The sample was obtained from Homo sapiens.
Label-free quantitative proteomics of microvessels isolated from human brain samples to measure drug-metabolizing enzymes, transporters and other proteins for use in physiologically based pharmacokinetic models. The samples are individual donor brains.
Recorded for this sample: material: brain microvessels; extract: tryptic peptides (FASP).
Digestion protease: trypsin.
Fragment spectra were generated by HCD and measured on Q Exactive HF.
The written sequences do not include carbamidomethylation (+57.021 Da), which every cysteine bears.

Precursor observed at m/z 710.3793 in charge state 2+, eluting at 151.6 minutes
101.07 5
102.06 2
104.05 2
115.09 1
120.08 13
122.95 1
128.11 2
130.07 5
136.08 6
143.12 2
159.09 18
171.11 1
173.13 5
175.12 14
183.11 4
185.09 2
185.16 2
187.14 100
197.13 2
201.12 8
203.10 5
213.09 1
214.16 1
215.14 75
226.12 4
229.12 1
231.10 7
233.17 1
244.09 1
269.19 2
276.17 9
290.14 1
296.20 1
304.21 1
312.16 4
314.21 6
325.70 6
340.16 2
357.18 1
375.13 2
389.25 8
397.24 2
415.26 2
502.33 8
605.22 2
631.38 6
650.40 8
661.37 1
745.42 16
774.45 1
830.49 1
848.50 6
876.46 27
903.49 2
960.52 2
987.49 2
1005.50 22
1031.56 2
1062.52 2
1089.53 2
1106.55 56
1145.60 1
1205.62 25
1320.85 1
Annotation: 175.12 y(1), 276.17 y(2), 389.25 y(3), 502.33 y(4), 631.38 y(5), 745.42 y(6), 876.46 y(7), 1005.50 y(8), 1106.55 y(9), 1205.62 y(10), 215.14 b(2), 314.21 b(3), 415.26 b(4), 987.49 y(8)-H2O, 1089.53 y(9)-NH3, 197.13 b(2)-H2O, 296.20 b(3)-H2O, 397.24 b(4)-H2O, 187.14 a(2), 173.13 VT-CO internal, 183.11 VT-H2O internal, 201.12 VT internal, 203.10 TE-CO internal, 213.09 TE-H2O internal, 231.10 TE internal, 244.09 NE internal, 357.18 NEL internal, 375.13 EMN internal, 102.06 imm(E), 104.05 imm(M)
Proposed sequence: TLVTEMNELLTR
Estimated probability: 0.99
Not ruled out: none
Elemental formula: C60H106N16O21S
Theoretical neutral mass: 1418.7439 Da
Mass error: +0.1 ppm
Intensity explained: 79%
Backbone bonds with an ion: 10 of 11
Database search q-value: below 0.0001
From protein: Laminin subunit alpha-2 (LAMA2, P24043)
Species: Homo sapiens
Termini: one end was not made by the enzyme
Stretches of unproven order: T1-L2